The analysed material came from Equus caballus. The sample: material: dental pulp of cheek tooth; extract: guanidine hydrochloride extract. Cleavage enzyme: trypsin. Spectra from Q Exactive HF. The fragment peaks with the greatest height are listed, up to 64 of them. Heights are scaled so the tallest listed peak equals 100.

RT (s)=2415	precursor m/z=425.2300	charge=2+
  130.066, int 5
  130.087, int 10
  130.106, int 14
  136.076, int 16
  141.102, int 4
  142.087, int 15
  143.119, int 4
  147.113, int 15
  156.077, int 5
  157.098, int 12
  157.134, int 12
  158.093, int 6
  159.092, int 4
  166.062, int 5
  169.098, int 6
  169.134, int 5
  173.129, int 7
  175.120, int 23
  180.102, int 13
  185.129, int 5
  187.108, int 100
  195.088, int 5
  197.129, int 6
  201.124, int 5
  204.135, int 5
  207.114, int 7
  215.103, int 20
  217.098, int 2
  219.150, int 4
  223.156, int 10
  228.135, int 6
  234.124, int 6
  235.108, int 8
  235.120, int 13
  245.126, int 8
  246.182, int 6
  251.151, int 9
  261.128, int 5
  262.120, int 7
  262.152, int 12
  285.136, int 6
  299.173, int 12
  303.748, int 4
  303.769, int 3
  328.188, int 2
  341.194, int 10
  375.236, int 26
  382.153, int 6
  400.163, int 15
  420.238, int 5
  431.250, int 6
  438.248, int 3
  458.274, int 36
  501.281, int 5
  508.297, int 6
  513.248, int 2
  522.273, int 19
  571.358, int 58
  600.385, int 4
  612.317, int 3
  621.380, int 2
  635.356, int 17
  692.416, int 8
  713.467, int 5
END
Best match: DVLM(ox)ISR
ID confidence: near certain
Calculated mass: 848.4426 Da; Mass error: +3.4 ppm; Intensity explained: 47%; Neutral mass: 848.445 Da; Stretches of unproven order: D1-V2
Peak identities: 158.093 (y(1)-NH3+), 175.120 (y(1)+), 187.108 (a(2)+), 215.103 (b(2)+), 245.126 (y(2)-NH3+), 262.152 (y(2)+), 328.188 (b(3)+), 375.236 (y(3)+), 458.274 (y(4)-CH4SO+), 522.273 (y(4)+), 571.358 (y(5)-CH4SO+), 635.356 (y(5)+)